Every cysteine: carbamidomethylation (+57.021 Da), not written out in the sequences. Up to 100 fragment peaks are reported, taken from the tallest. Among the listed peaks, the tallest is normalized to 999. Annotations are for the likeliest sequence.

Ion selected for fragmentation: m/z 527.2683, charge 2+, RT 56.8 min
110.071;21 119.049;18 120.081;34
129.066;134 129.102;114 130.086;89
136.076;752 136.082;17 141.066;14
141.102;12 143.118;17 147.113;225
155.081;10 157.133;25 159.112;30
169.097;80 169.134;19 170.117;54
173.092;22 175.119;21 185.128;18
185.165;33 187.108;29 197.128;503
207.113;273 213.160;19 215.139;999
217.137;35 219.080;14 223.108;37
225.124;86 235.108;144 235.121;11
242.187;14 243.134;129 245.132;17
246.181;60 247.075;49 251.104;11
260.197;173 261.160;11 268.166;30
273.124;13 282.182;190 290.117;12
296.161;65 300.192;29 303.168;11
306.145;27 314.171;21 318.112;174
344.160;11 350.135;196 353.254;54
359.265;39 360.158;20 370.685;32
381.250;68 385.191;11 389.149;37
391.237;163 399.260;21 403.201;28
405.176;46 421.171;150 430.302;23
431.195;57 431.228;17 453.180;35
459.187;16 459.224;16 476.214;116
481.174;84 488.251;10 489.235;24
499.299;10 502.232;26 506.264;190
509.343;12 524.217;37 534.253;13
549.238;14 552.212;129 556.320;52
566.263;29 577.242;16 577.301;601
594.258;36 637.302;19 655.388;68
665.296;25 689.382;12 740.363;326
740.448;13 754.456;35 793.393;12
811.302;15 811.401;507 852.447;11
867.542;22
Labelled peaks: 147.113 = y1 +K, 260.197 = y2 +I, 391.237 = y3 +M, 506.264 = y4 +D, 577.301 = y5 +A, 740.363 = y6 +Y, 370.685 = y6(2+), 811.401 = y7 +A, 243.134 = b2 +EI, 314.171 = b3 +A, 129.102 = y1-H2O, 130.086 = y1-NH3, 242.187 = y2-H2O, 488.251 = y4-H2O, 489.235 = y4-NH3, 793.393 = y7-H2O, 225.124 = b2-H2O, 296.161 = b3-H2O, 459.224 = b4-H2O, 215.139 = a2, 157.133 = internal IA-CO, 185.128 = internal IA, 207.113 = internal AY-CO, 217.137 = internal MI-CO, 219.080 = internal DM-CO, 235.108 = internal AY, 245.132 = internal MI, 247.075 = internal DM, 306.145 = internal AYA, 318.112 = internal ADM, 350.135 = internal YAD, 360.158 = internal DMI, 421.171 = internal AYAD, 431.195 = internal ADMI, 481.174 = internal YADM, 136.076 = imm Y
Proposed sequence: EIAYADMIK
Reliability: 99%
Modified residues: none | Formula: C47H76N10O15S | Monoisotopic mass: 1052.5212 Da | Error: +0.8 ppm | Share of listed intensity explained: 69% | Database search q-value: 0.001 | Order not shown by the fragments: E1-I2

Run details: Protease for the digest: trypsin. The instrument was Orbitrap Exploris 480, and the fragmentation method was HCD.